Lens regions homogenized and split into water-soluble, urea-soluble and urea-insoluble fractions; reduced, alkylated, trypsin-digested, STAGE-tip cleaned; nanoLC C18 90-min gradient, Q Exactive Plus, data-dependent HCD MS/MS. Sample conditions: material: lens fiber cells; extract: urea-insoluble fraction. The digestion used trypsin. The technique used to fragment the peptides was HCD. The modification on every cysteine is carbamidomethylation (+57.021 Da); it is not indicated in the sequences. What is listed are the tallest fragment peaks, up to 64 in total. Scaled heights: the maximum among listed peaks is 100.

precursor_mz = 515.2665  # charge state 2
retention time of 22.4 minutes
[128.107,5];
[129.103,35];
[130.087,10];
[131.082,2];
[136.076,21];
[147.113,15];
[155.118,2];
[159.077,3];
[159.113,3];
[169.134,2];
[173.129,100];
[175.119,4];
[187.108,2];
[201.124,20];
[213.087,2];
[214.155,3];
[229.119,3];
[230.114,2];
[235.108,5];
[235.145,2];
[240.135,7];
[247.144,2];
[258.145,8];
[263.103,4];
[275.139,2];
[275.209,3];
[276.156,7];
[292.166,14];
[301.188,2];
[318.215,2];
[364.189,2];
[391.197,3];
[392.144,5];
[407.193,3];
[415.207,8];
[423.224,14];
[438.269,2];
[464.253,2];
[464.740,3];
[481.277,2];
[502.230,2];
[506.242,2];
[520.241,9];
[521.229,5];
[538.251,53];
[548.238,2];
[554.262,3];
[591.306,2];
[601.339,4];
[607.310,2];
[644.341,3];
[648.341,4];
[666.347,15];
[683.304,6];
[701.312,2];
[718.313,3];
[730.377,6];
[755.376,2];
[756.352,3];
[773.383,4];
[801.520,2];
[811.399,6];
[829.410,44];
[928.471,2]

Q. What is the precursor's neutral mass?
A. 1028.518 Da, from (m/z − 1.00728) × 2.

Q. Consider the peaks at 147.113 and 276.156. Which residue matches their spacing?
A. The step is 129.043; glutamate (E) has residue mass 129.043 and matches it.

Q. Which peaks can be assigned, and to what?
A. 173.129: a2; 538.251: y4; 829.410: y6; 129.103: y1-H2O; 136.076: Imm-Y; 201.124: b2; 666.347: y5; 147.113: y1; 292.166: internal-YK; 423.224: y3; 130.087: y1-NH3; 520.241: y4-H2O; 258.145: y2-H2O; 415.207: y6^2; 276.156: y2; 811.399: y6-H2O; 392.144: internal-N[+0.9840]FE; 521.229: y4-NH3; 235.108: internal-N[+0.9840]F-CO; 263.103: internal-N[+0.9840]F; 648.341: y5-H2O; 554.262: internal-YKN[+0.9840]F; 391.197: internal-KN[+0.9840]F; 407.193: internal-YKN[+0.9840]; 464.740: y7^2; 607.310: b5; 928.471: y7; 364.189: b3

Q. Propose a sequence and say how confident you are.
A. TVYKN[+0.9840]FEK - 0.99

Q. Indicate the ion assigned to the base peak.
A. m/z: 173.129 | Ion: a2 | Description: the first 2 residues (TV), charge 1+, minus CO

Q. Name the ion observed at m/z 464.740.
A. m/z 464.740 is assigned as y7^2, that is, the last 7 residues (VYKNFEK), charge 2+.

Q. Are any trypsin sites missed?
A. Missed cleavages: 1; C-terminal to K4.

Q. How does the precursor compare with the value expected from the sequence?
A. The error is +0.6 ppm, given a calculated m/z of 515.2662.